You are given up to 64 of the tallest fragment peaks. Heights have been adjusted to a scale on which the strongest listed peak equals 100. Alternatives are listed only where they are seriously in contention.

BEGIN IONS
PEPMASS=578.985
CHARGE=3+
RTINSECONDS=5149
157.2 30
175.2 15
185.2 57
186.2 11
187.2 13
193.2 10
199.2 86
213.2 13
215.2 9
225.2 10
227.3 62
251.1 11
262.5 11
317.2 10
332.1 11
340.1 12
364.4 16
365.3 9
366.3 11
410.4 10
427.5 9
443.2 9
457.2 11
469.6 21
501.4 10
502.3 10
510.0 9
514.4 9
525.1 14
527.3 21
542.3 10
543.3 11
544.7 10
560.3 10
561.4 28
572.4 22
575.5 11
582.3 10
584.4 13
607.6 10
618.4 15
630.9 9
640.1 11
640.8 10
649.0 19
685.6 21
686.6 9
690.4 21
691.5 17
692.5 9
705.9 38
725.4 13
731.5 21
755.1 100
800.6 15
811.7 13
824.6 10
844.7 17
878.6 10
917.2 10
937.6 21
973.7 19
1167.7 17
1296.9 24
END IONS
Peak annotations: 175.2 = y1, 501.4 = y4, 572.4 = y5, 685.6 = y6, 800.6 = y7, 937.6 = y8, 469.6 = y8++, 1167.7 = y10, 584.4 = y10++, 649.0 = y11++, 755.1 = y13++, 811.7 = y14++, 227.3 = b2, 582.3 = b10++, 157.2 = y1-H2O, 575.5 = y10-H2O++, 199.2 = a2, 686.6 = y6 iso1
Best candidate: ILVIEDDHDIANVLR, secure, 99%
Modifications: none | Molecular formula: C76H127N21O25 | Theoretical neutral mass: 1733.9312 Da | Backbone bonds with an ion: 10 of 14 | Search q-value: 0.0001 | Protein: DNA-binding response regulator (DR_2418, Q9RRR8) | Order not shown by the fragments: V3-I4, N12-L14

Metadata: The protease used was trypsin. Fragmentation was carried out by HCD. Expect fragment mass errors of up to 0.5 m/z.